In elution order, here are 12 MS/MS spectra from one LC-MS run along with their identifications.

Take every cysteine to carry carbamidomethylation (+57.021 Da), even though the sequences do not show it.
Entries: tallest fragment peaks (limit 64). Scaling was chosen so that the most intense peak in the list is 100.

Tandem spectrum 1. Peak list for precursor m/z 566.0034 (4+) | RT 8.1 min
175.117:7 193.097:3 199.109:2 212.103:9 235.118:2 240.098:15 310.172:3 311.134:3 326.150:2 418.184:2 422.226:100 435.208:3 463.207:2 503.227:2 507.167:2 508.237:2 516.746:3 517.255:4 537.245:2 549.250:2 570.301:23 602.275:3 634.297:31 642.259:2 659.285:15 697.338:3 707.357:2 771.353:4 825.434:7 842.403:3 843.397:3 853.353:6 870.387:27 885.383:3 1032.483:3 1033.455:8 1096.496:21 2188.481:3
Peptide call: EQAPHGGPGGYNPNNHPNM(ox)TR
Certainty: 90%
Precursor mass error: +0.7 ppm | Matched intensity: 52% | Protein match: COP9 signalosome complex subunit 6 (SMACR_07365, A0A8S8ZQD8) | Protein's organism: Sordaria macrospora
Labelled peaks: y1 at 175.12, y3^2+ at 212.10, int. PH at 235.12, b2-H2O at 240.10, b3-H2O at 311.13, y4 at 537.25, y5-CH4SO at 570.30, b6-H2O at 602.28, y5 at 634.30, b7-H2O at 659.29, y6-CH4SO at 707.36, y6 at 771.35, b10-H2O at 870.39, y7 at 885.38, b11-H2O at 1033.46, y9 at 1096.50

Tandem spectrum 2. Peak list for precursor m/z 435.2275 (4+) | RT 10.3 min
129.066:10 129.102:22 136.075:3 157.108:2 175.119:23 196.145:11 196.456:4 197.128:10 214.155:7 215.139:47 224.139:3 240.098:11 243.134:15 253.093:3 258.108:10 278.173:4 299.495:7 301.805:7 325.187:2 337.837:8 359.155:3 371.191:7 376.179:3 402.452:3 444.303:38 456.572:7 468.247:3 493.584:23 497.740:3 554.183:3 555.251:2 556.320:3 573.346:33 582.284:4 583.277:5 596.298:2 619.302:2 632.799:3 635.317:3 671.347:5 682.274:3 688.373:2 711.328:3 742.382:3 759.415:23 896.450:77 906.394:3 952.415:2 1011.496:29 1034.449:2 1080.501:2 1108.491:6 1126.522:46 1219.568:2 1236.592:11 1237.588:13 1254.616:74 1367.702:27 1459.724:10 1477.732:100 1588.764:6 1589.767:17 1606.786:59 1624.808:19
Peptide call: LEQIKDDHADEIRR
Certainty: 99%
Precursor mass error: +0.2 ppm | Matched intensity: 59% | Protein match: Nucleoprotein TPR/MLP1 domain-containing protein (SMACR_00642, A0A8S8ZY40) | Protein's organism: Sordaria macrospora
Labelled peaks: y1-H2O at 157.11, y1 at 175.12, a2 at 215.14, int. EQ-H2O at 240.10, b2 at 243.13, int. DH at 253.09, int. EQ at 258.11, y4-H2O^2+ at 278.17, y7^3+ at 299.50, y8^3+ at 337.84, int. KDD at 359.16, b3 at 371.19, y9^3+ at 376.18, y3 at 444.30, y11^3+ at 456.57, y8-NH3^2+ at 497.74, y9-NH3^2+ at 555.25, y4-NH3 at 556.32, y4 at 573.35, b10^2+ at 583.28, y10-NH3^2+ at 619.30, y5-NH3 at 671.35, y5 at 688.37, y6-NH3 at 742.38, y6 at 759.42, y8 at 1011.50, y9 at 1126.52, y10-NH3 at 1237.59, y10 at 1254.62, y11 at 1367.70, y13-H2O at 1606.79, y13 at 1624.81

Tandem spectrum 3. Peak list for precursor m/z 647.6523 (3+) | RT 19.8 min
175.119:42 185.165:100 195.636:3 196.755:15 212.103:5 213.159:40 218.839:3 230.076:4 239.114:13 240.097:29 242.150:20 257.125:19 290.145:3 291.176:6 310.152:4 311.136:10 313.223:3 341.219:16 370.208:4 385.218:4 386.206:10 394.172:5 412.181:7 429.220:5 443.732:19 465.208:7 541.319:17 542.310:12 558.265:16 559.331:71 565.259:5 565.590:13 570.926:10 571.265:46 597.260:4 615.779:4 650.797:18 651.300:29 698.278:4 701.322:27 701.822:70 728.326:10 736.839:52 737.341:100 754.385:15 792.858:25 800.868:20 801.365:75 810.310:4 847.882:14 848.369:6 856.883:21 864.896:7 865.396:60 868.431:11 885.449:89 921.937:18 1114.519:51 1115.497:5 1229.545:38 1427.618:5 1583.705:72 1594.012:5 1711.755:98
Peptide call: VLQQATADNDNPDIRDR
Certainty: 99%
Precursor mass error: +0.1 ppm | Matched intensity: 57% | Protein match: AP complex subunit beta (SMACR_06034, A0A8S8ZAG0) | Protein's organism: Sordaria macrospora
Labelled peaks: y1 at 175.12, a2 at 185.17, int. NP at 212.10, b2 at 213.16, int. DN at 230.08, int. LQ at 242.15, int. QQ at 257.13, y2 at 290.15, a3 at 313.22, b3 at 341.22, int. LQQ at 370.21, int. DIR at 385.22, y6^2+ at 386.21, y3-NH3 at 429.22, y4-H2O at 541.32, y4-NH3 at 542.31, y4 at 559.33, y11^2+ at 650.80, y12^2+ at 701.32, y13-NH3^2+ at 728.33, y13^2+ at 736.84, y6-NH3 at 754.39, y14^2+ at 800.87, y15^2+ at 864.90, y7-NH3 at 868.43, y7 at 885.45, y9 at 1114.52, y10 at 1229.55, y14-NH3 at 1583.71, y15-NH3 at 1711.76

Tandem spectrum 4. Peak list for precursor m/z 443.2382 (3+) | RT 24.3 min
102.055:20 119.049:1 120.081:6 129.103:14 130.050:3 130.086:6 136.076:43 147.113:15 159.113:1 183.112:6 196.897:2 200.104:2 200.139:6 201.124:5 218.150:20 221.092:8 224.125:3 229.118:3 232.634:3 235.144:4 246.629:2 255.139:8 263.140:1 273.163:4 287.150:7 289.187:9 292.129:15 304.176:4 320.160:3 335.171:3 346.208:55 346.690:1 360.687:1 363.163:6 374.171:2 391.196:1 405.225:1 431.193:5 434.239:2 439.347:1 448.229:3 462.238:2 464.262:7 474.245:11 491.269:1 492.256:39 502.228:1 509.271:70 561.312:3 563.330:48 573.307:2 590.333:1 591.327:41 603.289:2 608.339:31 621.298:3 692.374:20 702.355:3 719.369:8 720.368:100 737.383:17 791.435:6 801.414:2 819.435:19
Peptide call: FRTSVEVYGAAK
Certainty: 99%
Precursor mass error: -0.3 ppm | Matched intensity: 92% | Protein match: BTB domain-containing protein (SMACR_07310, A0A8S8ZHR1) | Protein's organism: Sordaria macrospora
Labelled peaks: E immonium at 102.06, F immonium at 120.08, y1-H2O at 129.10, y1-NH3 at 130.09, Y immonium at 136.08, y1 at 147.11, int. GAA at 200.10, y2-H2O at 200.14, y2-NH3 at 201.12, y2 at 218.15, int. YG at 221.09, int. VE at 229.12, int. VY-CO at 235.14, b4^2+ at 246.63, y5^2+ at 255.14, int. VY at 263.14, b2-NH3 at 287.15, y3 at 289.19, int. YGA at 292.13, b2 at 304.18, int. VYG at 320.16, y4 at 346.21, b6^2+ at 360.69, int. YGAA at 363.16, int. VYGA at 391.20, b3 at 405.23, a4 at 464.26, b4-H2O at 474.25, b4 at 492.26, y5 at 509.27, a5 at 563.33, b5 at 591.33, y6 at 608.34, a6 at 692.37, b6-H2O at 702.36, y7-H2O at 719.37, b6 at 720.37, y7 at 737.38, a7 at 791.44, b7 at 819.44

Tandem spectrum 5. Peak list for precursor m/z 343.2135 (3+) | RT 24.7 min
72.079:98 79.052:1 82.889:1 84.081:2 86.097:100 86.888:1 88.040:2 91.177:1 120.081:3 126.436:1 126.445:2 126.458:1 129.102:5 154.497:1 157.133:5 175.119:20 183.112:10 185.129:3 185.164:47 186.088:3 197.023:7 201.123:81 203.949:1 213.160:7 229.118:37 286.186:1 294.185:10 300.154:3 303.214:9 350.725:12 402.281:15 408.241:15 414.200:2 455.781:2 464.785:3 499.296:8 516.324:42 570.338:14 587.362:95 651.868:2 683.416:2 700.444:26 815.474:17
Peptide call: VLDLANVKR
Certainty: 99%
Precursor mass error: +0.1 ppm | Matched intensity: 95% | Protein match: MEMO1 protein (SMACR_07390, A0A8S8ZME7) | Protein's organism: Sordaria macrospora
Labelled peaks: V immonium at 72.08, K-NH3 immonium at 84.08, L/I immonium at 86.10, D immonium at 88.04, int. LA-CO at 157.13, y1 at 175.12, int. LA at 185.13, a2 at 185.16, int. AN at 186.09, int. LD-CO at 201.12, b2 at 213.16, int. LD at 229.12, y2-NH3 at 286.19, y5^2+ at 294.19, int. DLA at 300.15, y2 at 303.21, y6^2+ at 350.73, y3 at 402.28, y7^2+ at 408.24, int. DLAN at 414.20, y8-H2O^2+ at 455.78, y8^2+ at 464.79, y4-NH3 at 499.30, y4 at 516.32, y5-NH3 at 570.34, y5 at 587.36, y6-NH3 at 683.42, y6 at 700.44, y7 at 815.47

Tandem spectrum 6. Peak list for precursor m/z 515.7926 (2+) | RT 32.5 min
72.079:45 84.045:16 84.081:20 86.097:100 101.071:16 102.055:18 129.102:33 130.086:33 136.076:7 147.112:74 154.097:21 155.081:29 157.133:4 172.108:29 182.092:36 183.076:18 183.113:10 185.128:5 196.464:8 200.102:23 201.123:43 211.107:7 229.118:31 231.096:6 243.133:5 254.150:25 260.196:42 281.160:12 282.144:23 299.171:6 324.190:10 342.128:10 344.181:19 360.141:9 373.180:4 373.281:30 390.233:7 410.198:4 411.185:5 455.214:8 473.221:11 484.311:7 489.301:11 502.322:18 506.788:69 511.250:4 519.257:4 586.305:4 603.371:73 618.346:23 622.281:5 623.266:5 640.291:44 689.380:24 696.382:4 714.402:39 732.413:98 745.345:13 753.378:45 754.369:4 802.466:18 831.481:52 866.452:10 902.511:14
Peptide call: QAVETELLK
Certainty: 99%
Precursor mass error: +0.0 ppm | Matched intensity: 74% | Protein match: Uncharacterized protein (SMACR_06292, A0A8S8ZWH9) | Protein's organism: Sordaria macrospora
Labelled peaks: E-H2O immonium at 84.05, K-NH3 immonium at 84.08, L/I immonium at 86.10, a1 at 101.07, E immonium at 102.06, y1-H2O at 129.10, y1-NH3 at 130.09, y1 at 147.11, a2 at 172.11, b2-H2O at 182.09, b2-NH3 at 183.08, b2 at 200.10, int. ET at 231.10, int. EL at 243.13, y2 at 260.20, b3-H2O at 281.16, b3-NH3 at 282.14, b3 at 299.17, int. ETE-H2O at 342.13, int. TEL at 344.18, int. ETE at 360.14, y3 at 373.28, b4-H2O at 410.20, b4-NH3 at 411.19, int. ETEL at 473.22, y4-H2O at 484.31, y4 at 502.32, prec-H2O^2+ at 506.79, b5-H2O at 511.25, y5 at 603.37, b6-H2O at 640.29, y6-H2O at 714.40, y6 at 732.41, b7-H2O at 753.38, y7 at 831.48, b8-H2O at 866.45, y8 at 902.51
Likely also present: EVLAEVGSVK [z=2] - b2 at 229.12, y4 at 390.23, y5 at 489.30, y6 at 618.35, y7 at 689.38, y8 at 802.47

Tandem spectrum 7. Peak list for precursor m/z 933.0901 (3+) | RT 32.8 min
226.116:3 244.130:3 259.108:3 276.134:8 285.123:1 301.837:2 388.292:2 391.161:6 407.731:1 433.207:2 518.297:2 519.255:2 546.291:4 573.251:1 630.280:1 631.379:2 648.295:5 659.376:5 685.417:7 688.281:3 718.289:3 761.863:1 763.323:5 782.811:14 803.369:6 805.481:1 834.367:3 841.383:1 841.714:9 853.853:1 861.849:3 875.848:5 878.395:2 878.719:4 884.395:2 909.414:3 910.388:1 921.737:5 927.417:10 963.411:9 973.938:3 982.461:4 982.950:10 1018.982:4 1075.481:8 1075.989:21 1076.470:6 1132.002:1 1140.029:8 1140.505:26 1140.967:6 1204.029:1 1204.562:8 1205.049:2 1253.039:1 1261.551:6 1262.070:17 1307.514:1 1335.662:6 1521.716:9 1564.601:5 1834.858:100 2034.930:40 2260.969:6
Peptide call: FQDKEDAEPSEGEASSFEEVSRPAR
Certainty: 90%
Precursor mass error: +0.4 ppm | Matched intensity: 58% | Protein match: Coronin (SMACR_02227, A0A8S8ZN49) | Protein's organism: Sordaria macrospora
Labelled peaks: int. DK at 244.13, b2-NH3 at 259.11, b2 at 276.13, b3 at 391.16, y7^2+ at 407.73, b4 at 519.26, b5-H2O at 630.28, b5 at 648.30, y6 at 685.42, b6 at 763.32, b7 at 834.37, y23^3+ at 841.38, y17-NH3^2+ at 909.41, prec-NH3^3+ at 927.42, b8 at 963.41, y18-NH3^2+ at 973.94, y18^2+ at 982.46, y20^2+ at 1075.48, y21^2+ at 1140.03, b21-H2O^2+ at 1140.97, y23-NH3^2+ at 1253.04, y23^2+ at 1261.55, y12 at 1335.66, y14 at 1521.72, y17 at 1834.86, y19 at 2034.93, y21-H2O at 2260.97

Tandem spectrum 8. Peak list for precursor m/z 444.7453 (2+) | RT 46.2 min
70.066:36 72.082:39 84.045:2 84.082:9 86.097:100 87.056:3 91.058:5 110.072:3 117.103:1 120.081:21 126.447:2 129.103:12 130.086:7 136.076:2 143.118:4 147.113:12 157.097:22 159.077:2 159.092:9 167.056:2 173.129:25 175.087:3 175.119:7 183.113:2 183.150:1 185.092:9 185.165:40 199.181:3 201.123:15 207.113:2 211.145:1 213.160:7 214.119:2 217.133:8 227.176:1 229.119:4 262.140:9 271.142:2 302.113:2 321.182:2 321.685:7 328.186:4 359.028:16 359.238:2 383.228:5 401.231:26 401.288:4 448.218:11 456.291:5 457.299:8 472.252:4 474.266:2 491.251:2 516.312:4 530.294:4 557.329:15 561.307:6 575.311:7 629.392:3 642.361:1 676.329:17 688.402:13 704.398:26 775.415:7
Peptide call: LVDIWDK
Certainty: 95%
Precursor mass error: +0.9 ppm | Matched intensity: 48% | Protein match: NRD1 protein (SMACR_02402, A0A8S8ZH11) | Protein's organism: Sordaria macrospora
Labelled peaks: V immonium at 72.08, K-NH3 immonium at 84.08, L/I immonium at 86.10, y1-H2O at 129.10, y1-NH3 at 130.09, y1 at 147.11, W immonium at 159.09, a2 at 185.17, int. DI-CO at 201.12, b2 at 213.16, int. DI at 229.12, y2 at 262.14, int. WD at 302.11, b3 at 328.19, y3 at 448.22, y4 at 561.31, y5 at 676.33

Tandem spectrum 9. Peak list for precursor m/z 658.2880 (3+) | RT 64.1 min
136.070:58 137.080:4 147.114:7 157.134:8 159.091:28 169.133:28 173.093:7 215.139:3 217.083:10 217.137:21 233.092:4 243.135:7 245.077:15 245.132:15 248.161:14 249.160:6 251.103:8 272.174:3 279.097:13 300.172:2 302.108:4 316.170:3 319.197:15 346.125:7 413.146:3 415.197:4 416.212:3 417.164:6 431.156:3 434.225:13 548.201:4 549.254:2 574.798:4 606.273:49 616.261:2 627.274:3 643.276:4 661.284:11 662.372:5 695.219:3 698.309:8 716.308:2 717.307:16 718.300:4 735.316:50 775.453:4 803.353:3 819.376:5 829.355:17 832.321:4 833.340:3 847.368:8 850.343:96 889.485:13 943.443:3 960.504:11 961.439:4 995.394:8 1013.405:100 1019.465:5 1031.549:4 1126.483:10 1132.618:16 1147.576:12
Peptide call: LMATEDWLYDEGDDATK
Certainty: 99%
Precursor mass error: +0.7 ppm | Matched intensity: 71% | Protein match: Heat shock protein Hsp88 (SMACR_01721, A0A8S8ZYJ1) | Protein's organism: Sordaria macrospora
Labelled peaks: y1 at 147.11, W immonium at 159.09, int. AT at 173.09, int. ED-CO at 217.08, a2 at 217.14, int. ED at 245.08, b2 at 245.13, y2 at 248.16, int. YD-CO at 251.10, int. WL-CO at 272.17, int. YD at 279.10, int. WL at 300.17, b3 at 316.17, y3 at 319.20, int. TED at 346.13, int. EDW-H2O at 413.15, int. DWL at 415.20, y4-H2O at 416.21, y8-NH3^2+ at 417.16, int. EDW at 431.16, y4 at 434.23, y5 at 549.25, y6 at 606.27, b6-H2O at 643.28, b6 at 661.28, y7-H2O at 717.31, y7 at 735.32, a7 at 819.38, y14^2+ at 829.36, b7 at 847.37, y8 at 850.34, y9-H2O at 995.39, y9 at 1013.41, y10 at 1126.48

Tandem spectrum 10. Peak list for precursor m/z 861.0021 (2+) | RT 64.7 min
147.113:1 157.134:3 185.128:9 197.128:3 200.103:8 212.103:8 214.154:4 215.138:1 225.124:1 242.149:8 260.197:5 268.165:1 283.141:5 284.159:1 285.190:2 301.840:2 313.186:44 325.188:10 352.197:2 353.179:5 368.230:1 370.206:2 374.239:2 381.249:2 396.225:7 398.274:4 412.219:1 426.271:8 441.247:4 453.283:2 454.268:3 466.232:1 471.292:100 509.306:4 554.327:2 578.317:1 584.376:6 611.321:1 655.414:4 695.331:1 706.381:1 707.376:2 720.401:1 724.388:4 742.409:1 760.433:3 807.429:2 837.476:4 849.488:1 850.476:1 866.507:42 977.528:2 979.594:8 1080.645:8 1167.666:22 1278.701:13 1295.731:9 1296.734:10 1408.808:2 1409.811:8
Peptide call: IAQIQSTLPNAIPNLK
Certainty: 99%
Precursor mass error: +0.8 ppm | Matched intensity: 89% | Protein match: U2 small nuclear ribonucleoprotein A' (SMACR_04749, A0A8S9A161) | Protein's organism: Sordaria macrospora
Labelled peaks: y1 at 147.11, a2 at 157.13, b2 at 185.13, int. TL-H2O at 197.13, int. AQ at 200.10, int. PN at 212.10, int. QI-CO at 214.15, int. TL at 215.14, int. QI at 242.15, y2 at 260.20, int. PNA at 283.14, a3 at 285.19, b3 at 313.19, int. LPN at 325.19, int. QIQ at 370.21, y3 at 374.24, int. LPNA at 396.23, a4 at 398.27, b4 at 426.27, int. AQIQ at 441.25, y4-H2O at 453.28, y4-NH3 at 454.27, y4 at 471.29, b5 at 554.33, y5 at 584.38, y6 at 655.41, b7 at 742.41, y14-NH3^2+ at 760.43, b8-H2O at 837.48, y8-NH3 at 849.49, y8 at 866.51, y9 at 979.59, y10 at 1080.65, y11 at 1167.67, y12-NH3 at 1278.70, y12 at 1295.73, y12 isotope at 1296.73, y13 at 1408.81

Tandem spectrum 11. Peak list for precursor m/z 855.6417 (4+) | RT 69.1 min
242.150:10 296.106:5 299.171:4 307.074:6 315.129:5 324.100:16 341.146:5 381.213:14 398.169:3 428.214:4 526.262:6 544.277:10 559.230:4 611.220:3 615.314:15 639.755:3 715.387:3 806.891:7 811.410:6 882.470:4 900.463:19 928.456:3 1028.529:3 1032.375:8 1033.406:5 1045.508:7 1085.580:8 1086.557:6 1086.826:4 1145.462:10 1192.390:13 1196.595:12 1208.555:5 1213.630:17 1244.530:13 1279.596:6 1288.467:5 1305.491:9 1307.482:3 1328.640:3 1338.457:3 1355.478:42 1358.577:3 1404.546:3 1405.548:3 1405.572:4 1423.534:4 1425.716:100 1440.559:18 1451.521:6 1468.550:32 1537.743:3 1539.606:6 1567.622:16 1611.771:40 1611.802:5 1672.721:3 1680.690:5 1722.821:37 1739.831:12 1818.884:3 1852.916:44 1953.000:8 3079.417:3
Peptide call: YCGNSYHGWDDLVLQGEPDQGKWVAYYAK
Certainty: 99%
Precursor mass error: +0.7 ppm | Matched intensity: 75% | Protein match: Rieske domain-containing protein (SMACR_09295, A0A8S9A1D5) | Protein's organism: Sordaria macrospora
Labelled peaks: int. LQ at 242.15, a2 at 296.11, int. LQG at 299.17, int. QGE at 315.13, b2 at 324.10, int. PDQ at 341.15, y3 at 381.21, int. AYY at 398.17, int. LQGE at 428.21, y4-H2O at 526.26, y4 at 544.28, y5 at 615.31, y7 at 900.46, y9 at 1085.58, y10-NH3 at 1196.60, y10 at 1213.63, y11 at 1328.64, b11-NH3 at 1338.46, b11 at 1355.48, y12 at 1425.72, a12 at 1440.56, b12-NH3 at 1451.52, b12 at 1468.55, y13-NH3 at 1537.74, b13 at 1567.62, y14 at 1611.77, b14 at 1680.69, y15-NH3 at 1722.82, y15 at 1739.83, y16 at 1852.92, y27-NH3 at 3079.42

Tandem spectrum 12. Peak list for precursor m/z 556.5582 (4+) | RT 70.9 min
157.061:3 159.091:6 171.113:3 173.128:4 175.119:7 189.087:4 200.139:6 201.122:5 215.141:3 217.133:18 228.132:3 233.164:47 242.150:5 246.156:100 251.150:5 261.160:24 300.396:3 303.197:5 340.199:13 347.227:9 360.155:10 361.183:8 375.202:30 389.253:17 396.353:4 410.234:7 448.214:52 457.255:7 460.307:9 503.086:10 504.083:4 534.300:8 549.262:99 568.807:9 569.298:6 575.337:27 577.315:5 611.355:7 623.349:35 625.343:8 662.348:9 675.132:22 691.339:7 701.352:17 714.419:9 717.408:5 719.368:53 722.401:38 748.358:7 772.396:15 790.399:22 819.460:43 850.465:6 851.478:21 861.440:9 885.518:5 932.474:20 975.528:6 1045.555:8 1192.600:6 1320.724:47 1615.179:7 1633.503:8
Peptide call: KLFPIDEHVGIAIAGLTSDAR
Certainty: 98%
Precursor mass error: -1.0 ppm | Matched intensity: 55% | Protein match: Proteasome subunit alpha type (SMACR_06621, A0A8S8ZIE7) | Protein's organism: Sordaria macrospora
Labelled peaks: int. GI at 171.11, y1 at 175.12, int. TS at 189.09, int. LT at 215.14, int. LF-CO at 233.16, int. GIA at 242.15, y2 at 246.16, int. LF at 261.16, y3 at 361.18, b3 at 389.25, y4 at 448.21, y5 at 549.26, b10^2+ at 568.81, b11^2+ at 625.34, y6 at 662.35, int. PIDEHV at 691.34, y7-H2O at 701.35, b6 at 714.42, b13^2+ at 717.41, y7 at 719.37, y8-H2O at 772.40, y8 at 790.40, b12 at 1320.72

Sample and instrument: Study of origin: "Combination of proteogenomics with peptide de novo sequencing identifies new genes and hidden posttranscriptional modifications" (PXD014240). Sample source (organism): Sordaria macrospora. Sample details: strain: R19027 (wild type); genotype: wild type; genome: PRJNA391581; material: mycelium; time: 7 days; medium: BMM liquid medium; method: trypsin digestion, pH 8. Digested with trypsin.